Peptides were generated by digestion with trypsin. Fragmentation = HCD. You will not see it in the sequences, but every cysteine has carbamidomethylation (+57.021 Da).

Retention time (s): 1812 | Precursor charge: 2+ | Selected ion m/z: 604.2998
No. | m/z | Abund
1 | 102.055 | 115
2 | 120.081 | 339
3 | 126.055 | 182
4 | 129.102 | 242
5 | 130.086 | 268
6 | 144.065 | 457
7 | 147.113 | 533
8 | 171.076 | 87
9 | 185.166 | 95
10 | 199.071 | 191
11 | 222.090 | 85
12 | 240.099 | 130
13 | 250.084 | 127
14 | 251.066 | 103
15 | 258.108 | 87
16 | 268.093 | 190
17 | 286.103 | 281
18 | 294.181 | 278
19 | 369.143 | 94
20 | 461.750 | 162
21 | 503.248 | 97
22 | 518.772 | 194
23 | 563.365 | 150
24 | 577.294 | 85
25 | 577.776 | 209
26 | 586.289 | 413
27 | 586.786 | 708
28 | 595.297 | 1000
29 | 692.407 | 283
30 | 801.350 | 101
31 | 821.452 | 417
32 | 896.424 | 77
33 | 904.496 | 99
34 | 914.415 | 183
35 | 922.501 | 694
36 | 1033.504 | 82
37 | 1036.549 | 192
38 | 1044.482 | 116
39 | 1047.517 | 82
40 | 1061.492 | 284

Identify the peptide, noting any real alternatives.
[Acetyl]-ENTEERLFK
Probability correct: 99%
Alternatives: none found

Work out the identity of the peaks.
595.297 precursor-H2O++
922.501 y7
147.113 y1
144.065 a1
821.452 y6
120.081 imm(F)
1061.492 b8
692.407 y5
286.103 b2
294.181 y2
130.086 y1-NH3
129.102 y1-H2O
518.772 y8++
1036.549 y8
268.093 b2-H2O
914.415 b7
461.750 y7++
563.365 y4
1044.482 b8-NH3
102.055 imm(E)
801.350 b6
904.496 y7-H2O
369.143 b3-H2O
258.108 a2
896.424 b7-H2O

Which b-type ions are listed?
b2, b6, b7 and b8.

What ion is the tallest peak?
The signal at m/z 595.297 corresponds to precursor-H2O++, namely the whole peptide after loss of water.